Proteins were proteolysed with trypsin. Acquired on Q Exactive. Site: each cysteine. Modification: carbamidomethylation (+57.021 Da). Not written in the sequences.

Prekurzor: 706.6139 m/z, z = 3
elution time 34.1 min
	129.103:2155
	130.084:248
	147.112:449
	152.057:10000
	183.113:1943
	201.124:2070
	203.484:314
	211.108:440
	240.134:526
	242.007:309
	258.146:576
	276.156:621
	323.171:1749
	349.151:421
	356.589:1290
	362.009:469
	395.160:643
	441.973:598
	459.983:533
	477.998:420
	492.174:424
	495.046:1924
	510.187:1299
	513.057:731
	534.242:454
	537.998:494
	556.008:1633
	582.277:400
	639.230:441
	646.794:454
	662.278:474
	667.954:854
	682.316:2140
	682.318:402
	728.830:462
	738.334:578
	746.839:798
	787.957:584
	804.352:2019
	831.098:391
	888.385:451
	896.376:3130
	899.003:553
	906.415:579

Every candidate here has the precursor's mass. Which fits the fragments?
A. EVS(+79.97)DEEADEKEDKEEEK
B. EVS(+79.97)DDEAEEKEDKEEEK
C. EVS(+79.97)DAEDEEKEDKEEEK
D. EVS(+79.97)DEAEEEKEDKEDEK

B
Matched b and y ions by option: 6 for A, 9 for B, 7 for C and 3 for D.

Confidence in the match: firm, 99%
Explained peaks: [(129.103, "y1-18"), (147.112, "y1"), (201.124, "a2"), (211.108, "b2-18"), (258.146, "y2-18"), (276.156, "y2"), (534.242, "y4"), (582.277, "y9(2+)"), (646.794, "y10(2+)"), (682.316, "y11(2+)"), (746.839, "y12(2+)"), (804.352, "y13(2+)"), (896.376, "y15-98(2+)"), (906.415, "y7")]